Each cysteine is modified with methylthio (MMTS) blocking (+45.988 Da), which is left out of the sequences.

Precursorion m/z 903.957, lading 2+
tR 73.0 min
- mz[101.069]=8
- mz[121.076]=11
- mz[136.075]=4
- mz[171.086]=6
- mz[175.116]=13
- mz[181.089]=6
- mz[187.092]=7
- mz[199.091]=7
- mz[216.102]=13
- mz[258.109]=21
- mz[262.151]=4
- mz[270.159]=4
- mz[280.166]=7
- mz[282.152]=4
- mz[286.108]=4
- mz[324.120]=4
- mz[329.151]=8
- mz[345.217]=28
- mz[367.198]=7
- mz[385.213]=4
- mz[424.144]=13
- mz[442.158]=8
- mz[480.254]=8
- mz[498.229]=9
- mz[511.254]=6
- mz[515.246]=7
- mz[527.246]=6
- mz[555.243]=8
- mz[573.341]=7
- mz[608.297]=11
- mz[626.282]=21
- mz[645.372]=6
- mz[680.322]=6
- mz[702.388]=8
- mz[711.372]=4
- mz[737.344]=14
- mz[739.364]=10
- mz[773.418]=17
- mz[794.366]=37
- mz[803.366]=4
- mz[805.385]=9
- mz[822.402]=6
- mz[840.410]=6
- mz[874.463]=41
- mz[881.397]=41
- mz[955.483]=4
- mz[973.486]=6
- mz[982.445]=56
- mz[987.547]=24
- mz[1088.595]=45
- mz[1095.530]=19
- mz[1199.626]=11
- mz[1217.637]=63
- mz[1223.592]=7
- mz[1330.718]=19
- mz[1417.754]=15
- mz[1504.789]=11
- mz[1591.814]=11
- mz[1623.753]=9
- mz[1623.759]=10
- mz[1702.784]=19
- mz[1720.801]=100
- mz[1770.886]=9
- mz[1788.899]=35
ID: QSSSSIETLTAEIDGLR
Conf.: 99%
Chemical formula: C74H127N21O31
Calculated monoisotopic mass: 1805.9007 Da
Matched intensity: 32%
Bond coverage: 12 of 16
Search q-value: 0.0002
Observed mass: 1805.899 Da
Residues whose order the peaks leave open: Q1-S2, I13-L16
Annotation:
- mz[101.069]=8 (n/a)
- mz[121.076]=11 (n/a)
- mz[136.075]=4 (n/a)
- mz[171.086]=6 (n/a)
- mz[175.116]=13 (y1)
- mz[181.089]=6 (n/a)
- mz[187.092]=7 (n/a)
- mz[199.091]=7 (n/a)
- mz[216.102]=13 (b2)
- mz[258.109]=21 (n/a)
- mz[262.151]=4 (n/a)
- mz[270.159]=4 (n/a)
- mz[280.166]=7 (n/a)
- mz[282.152]=4 (n/a)
- mz[286.108]=4 (b3-17)
- mz[324.120]=4 (n/a)
- mz[329.151]=8 (n/a)
- mz[345.217]=28 (n/a)
- mz[367.198]=7 (n/a)
- mz[385.213]=4 (n/a)
- mz[424.144]=13 (n/a)
- mz[442.158]=8 (n/a)
- mz[480.254]=8 (n/a)
- mz[498.229]=9 (n/a)
- mz[511.254]=6 (n/a)
- mz[515.246]=7 (n/a)
- mz[527.246]=6 (n/a)
- mz[555.243]=8 (n/a)
- mz[573.341]=7 (y5)
- mz[608.297]=11 (n/a)
- mz[626.282]=21 (n/a)
- mz[645.372]=6 (n/a)
- mz[680.322]=6 (n/a)
- mz[702.388]=8 (y6)
- mz[711.372]=4 (n/a)
- mz[737.344]=14 (n/a)
- mz[739.364]=10 (n/a)
- mz[773.418]=17 (y7)
- mz[794.366]=37 (n/a)
- mz[803.366]=4 (n/a)
- mz[805.385]=9 (n/a)
- mz[822.402]=6 (n/a)
- mz[840.410]=6 (n/a)
- mz[874.463]=41 (y8)
- mz[881.397]=41 (n/a)
- mz[955.483]=4 (n/a)
- mz[973.486]=6 (n/a)
- mz[982.445]=56 (n/a)
- mz[987.547]=24 (y9)
- mz[1088.595]=45 (y10)
- mz[1095.530]=19 (n/a)
- mz[1199.626]=11 (y11-18)
- mz[1217.637]=63 (y11)
- mz[1223.592]=7 (n/a)
- mz[1330.718]=19 (y12)
- mz[1417.754]=15 (y13)
- mz[1504.789]=11 (y14)
- mz[1591.814]=11 (y15)
- mz[1623.753]=9 (n/a)
- mz[1623.759]=10 (n/a)
- mz[1702.784]=19 (n/a)
- mz[1720.801]=100 (n/a)
- mz[1770.886]=9 (n/a)
- mz[1788.899]=35 (n/a)

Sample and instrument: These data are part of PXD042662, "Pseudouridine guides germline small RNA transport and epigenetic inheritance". Organism(s): Arabidopsis thaliana. The study asks whether pseudouridine marks inherited germline small RNAs in Arabidopsis and mouse. This proteomics part immunoprecipitates GFP-tagged NHP2, a cofactor of the pseudouridine synthase DKC1, from Arabidopsis plants and compares it with control immunoprecipitations from wild-type Col-0 plants to find interacting proteins such as Argonautes. Sample details: extract: anti-GFP immunoprecipitation. Cleaved with trypsin. Measurements were performed with Orbitrap Exploris 480 as the instrument.